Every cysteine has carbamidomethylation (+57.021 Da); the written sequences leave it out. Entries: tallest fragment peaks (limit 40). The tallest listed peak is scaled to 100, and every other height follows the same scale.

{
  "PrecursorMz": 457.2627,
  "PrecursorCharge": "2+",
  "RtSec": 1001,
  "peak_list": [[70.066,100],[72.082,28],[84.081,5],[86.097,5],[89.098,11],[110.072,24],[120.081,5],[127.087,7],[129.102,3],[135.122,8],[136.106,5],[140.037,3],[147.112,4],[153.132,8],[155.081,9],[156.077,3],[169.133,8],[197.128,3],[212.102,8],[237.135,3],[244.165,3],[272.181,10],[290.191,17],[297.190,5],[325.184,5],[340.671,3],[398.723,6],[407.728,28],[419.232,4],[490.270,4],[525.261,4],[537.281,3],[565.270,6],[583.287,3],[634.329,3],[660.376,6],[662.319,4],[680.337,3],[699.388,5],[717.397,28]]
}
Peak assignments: 70.066: imm P | 72.082: imm V | 86.097: imm L/I | 110.072: imm H | 127.087: int. PG-CO | 135.122: y_1-H2O | 136.106: y_1-NH3 | 153.132: y_1 | 155.081: int. PG | 169.133: a_2 | 197.128: b_2 | 212.102: int. PGG | 272.181: y_2-H2O | 290.191: y_2 | 325.184: int. PGGL | 398.723: y_8-H2O++ | 407.728: y_8++ | 419.232: y_3 | 490.270: y_4 | 525.261: int. PGGLAE | 660.376: y_6 | 699.388: y_7-H2O | 717.397: y_7
Putative IDs:
- VPGGLAEHK(+6) [high]
PTMs: a heavy SILAC label on K9
Formula: C34[13C]6H66N12O12
Calculated monoisotopic mass: 912.5124 Da
Precursor error: -1.7 ppm
Explained intensity: 83%
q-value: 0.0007
Protein: Decorin (DCN, P07585)
Location: 284-292
Observed mass: 912.511 Da
Order not fixed by the main ion series: G4-L5

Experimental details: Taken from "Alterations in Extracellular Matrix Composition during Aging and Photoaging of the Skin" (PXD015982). This sample is of Homo sapiens origin. The sample: material: skin, hip. Protein digestion was performed with trypsin. MS used: LTQ Orbitrap Velos.